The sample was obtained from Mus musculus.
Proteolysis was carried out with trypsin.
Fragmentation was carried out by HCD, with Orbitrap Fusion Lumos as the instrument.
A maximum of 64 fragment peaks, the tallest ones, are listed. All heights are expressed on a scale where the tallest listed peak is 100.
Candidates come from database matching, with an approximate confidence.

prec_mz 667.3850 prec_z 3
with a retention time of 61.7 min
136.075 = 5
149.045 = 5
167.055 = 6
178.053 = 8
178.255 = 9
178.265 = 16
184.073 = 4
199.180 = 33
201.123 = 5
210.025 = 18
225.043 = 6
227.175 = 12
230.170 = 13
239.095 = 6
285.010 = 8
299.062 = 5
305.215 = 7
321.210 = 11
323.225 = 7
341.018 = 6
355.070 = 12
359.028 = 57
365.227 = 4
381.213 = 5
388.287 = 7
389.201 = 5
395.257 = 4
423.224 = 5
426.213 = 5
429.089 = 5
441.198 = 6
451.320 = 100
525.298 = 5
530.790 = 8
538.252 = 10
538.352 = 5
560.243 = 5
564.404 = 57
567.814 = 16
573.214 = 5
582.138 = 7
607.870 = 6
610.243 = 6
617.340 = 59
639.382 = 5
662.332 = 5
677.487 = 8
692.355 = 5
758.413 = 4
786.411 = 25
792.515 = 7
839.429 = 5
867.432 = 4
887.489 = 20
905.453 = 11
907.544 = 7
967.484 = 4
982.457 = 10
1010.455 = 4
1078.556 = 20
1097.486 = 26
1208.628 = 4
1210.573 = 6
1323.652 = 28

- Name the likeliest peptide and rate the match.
  1. LLSSDRNPPIDDLIK[+304.2071] | 99%

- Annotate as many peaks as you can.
  a2 at 199.180; b2 at 227.175; whole tag at 305.215; int. PPID at 423.224; int. PIDD at 441.198; y1 at 451.320; int. PPIDD at 538.252; y2 at 564.404; y8 2+ at 607.870; b12 2+ at 662.332; y3 at 677.487; a7 at 758.413; b7 at 786.411; y4 at 792.515; y13 2+ at 887.489; y5 at 907.544; b11 at 1208.628; b12 at 1323.652

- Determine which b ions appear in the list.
  b2, b7, b11 and b12.

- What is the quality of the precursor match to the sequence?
  Taking 667.3831 as the calculated m/z, the error equals +2.9 ppm.